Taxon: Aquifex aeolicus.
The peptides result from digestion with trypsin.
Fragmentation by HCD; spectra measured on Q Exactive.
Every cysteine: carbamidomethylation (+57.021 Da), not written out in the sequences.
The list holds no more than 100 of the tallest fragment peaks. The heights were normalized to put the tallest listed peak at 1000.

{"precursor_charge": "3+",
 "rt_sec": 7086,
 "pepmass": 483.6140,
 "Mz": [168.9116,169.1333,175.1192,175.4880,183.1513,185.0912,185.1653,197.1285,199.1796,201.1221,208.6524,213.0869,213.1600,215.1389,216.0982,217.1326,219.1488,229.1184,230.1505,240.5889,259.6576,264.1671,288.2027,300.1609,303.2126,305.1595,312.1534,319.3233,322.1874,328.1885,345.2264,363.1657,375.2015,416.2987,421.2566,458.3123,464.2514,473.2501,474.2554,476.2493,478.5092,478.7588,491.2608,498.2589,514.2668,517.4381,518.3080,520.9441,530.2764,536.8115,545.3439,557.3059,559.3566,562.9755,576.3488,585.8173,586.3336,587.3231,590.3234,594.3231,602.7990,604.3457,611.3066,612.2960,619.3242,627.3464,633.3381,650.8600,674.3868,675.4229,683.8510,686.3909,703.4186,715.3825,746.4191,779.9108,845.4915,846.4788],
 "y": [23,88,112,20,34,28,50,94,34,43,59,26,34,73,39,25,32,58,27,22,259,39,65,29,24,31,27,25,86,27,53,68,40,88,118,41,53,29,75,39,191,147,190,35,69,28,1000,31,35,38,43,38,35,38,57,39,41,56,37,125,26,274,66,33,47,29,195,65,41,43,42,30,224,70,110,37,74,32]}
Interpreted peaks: 175.12 (y1), 322.19 (y2), 421.26 (y3), 518.31 (y4), 259.66 (y4^2), 633.34 (y5), 746.42 (y6), 845.49 (y7), 230.15 (b2), 491.26 (b4), 604.35 (b5), 703.42 (b6), 305.16 (y2-NH3), 473.25 (b4-H2O), 586.33 (b5-H2O), 587.32 (b5-NH3), 686.39 (b6-NH3), 576.35 (a5), 675.42 (a6), 169.13 (internal PV-CO), 185.09 (internal DP-CO), 185.17 (internal IV-CO), 197.13 (internal PV), 201.12 (internal LD-CO), 213.09 (internal DP), 213.16 (internal IV), 216.10 (internal TN), 229.12 (internal LD), 312.15 (internal DPV), 328.19 (internal VLD), 363.17 (internal TNF), 375.20 (internal NFI), 476.25 (internal TNFI)
Rank 1: KTNFIVLDPVFR
ID confidence: very strong
Chemical formula: C69H109N17O17 | Precursor mass error: +1.0 ppm | Intensity explained: 62% | Bond coverage: 9 of 11